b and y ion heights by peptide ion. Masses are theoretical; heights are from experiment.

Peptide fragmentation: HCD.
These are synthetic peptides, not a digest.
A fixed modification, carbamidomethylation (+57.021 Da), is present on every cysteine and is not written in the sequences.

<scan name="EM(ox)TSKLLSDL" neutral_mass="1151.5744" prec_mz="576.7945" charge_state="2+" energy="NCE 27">
<mass_to_charge>132.102 247.129 277.085 334.161 447.245 511.247 706.344 775.456 819.428 876.504 906.460 1021.487</mass_to_charge>
<int>0.880 1.000 0.390 0.720 0.180 0.230 0.140 0.400 0.230 0.980 0.150 0.300</int>
<assignment>"y1" "y2" "b2" "y3" "y4" "b9++" "b6" "y7" "b7" "y8" "b8" "b9"</assignment>
</scan>

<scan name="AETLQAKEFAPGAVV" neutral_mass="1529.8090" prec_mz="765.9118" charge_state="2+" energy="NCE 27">
<mass_to_charge>118.086 201.087 217.155 288.192 302.135 415.219 442.266 509.764 513.303 543.277 545.282 593.809 614.314 622.320 657.838 707.372 742.409 871.452 917.509 988.546 1018.520 1089.557 1116.605 1243.632 1314.669</mass_to_charge>
<int>0.020 0.090 0.290 0.020 0.150 0.070 1.000 0.010 0.120 0.100 0.070 0.030 0.130 0.240 0.260 0.050 0.030 0.090 0.050 0.080 0.140 0.670 0.060 0.030 0.220</int>
<assignment>"y1" "b2" "y2" "y3" "b3" "b4" "y5" "b9++" "y6" "b5" "b10++" "b11++" "b6" "b12++" "b13++" "b14++" "b7" "b8" "y9" "y10" "b9" "b10" "y11" "b12" "b13"</assignment>
</scan>

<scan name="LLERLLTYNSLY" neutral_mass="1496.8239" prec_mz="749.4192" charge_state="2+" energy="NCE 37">
<mass_to_charge>182.081 227.175 295.165 420.271 512.319 602.340 625.403 738.487 839.535 1002.598 1116.641 1203.673 1316.757</mass_to_charge>
<int>0.468 0.223 0.255 0.043 0.436 0.106 0.372 0.809 1.000 0.830 0.627 0.627 0.053</int>
<assignment>"y1" "b2" "y2" "b7++" "b4" "b10++" "b5" "b6" "b7" "b8" "b9" "b10" "b11"</assignment>
</scan>

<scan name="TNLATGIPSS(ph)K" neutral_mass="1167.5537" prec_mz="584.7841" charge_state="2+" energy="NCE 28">
<mass_to_charge>147.113 216.098 329.182 400.219 401.143 498.196 501.267 558.288 611.280 668.302 671.372 769.349 840.386 953.470</mass_to_charge>
<int>0.080 0.970 0.450 1.000 0.020 0.330 0.030 0.040 0.030 0.170 0.420 0.380 0.330 0.160</int>
<assignment>"y1" "b2" "b3" "b4" "y3" "y4" "b5" "b6" "y5" "y6" "b7" "y7" "y8" "y9"</assignment>
</scan>

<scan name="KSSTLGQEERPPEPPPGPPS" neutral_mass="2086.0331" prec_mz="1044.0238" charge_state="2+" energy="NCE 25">
<mass_to_charge>203.103 216.134 300.155 303.166 404.214 454.230 517.298 551.282 574.320 648.335 702.378 768.886 817.413 831.421 865.939 894.450 936.460 942.976 960.463 971.483 979.976 991.503 1116.564 1127.584 1256.627 1385.670 1439.713 1570.750</mass_to_charge>
<int>0.020 0.020 0.300 0.020 0.020 0.100 0.120 0.260 0.040 1.000 0.080 0.040 0.140 0.080 0.090 0.270 0.040 0.200 0.100 0.350 0.070 0.080 0.230 0.100 0.060 0.050 0.240 0.020</int>
<assignment>"y2" "b2" "y3" "b3" "b4" "y5" "b5" "y6" "b6" "y7" "b7" "b14++" "b15++" "b8" "b16++" "b17++" "y18++" "b18++" "b9" "y10" "y19++" "b19++" "b10" "y11" "y12" "y13" "b13" "y15"</assignment>
</scan>

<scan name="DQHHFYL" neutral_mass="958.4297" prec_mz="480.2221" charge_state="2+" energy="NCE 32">
<mass_to_charge>132.102 244.093 259.609 295.165 333.143 381.152 414.675 518.211 579.293 665.279 716.352 828.342</mass_to_charge>
<int>0.400 0.070 0.050 0.330 0.240 0.420 0.090 1.000 0.050 0.670 0.090 0.090</int>
<assignment>"y1" "b2" "b4++" "y2" "b5++" "b3" "b6++" "b4" "y4" "b5" "y5" "b6"</assignment>
</scan>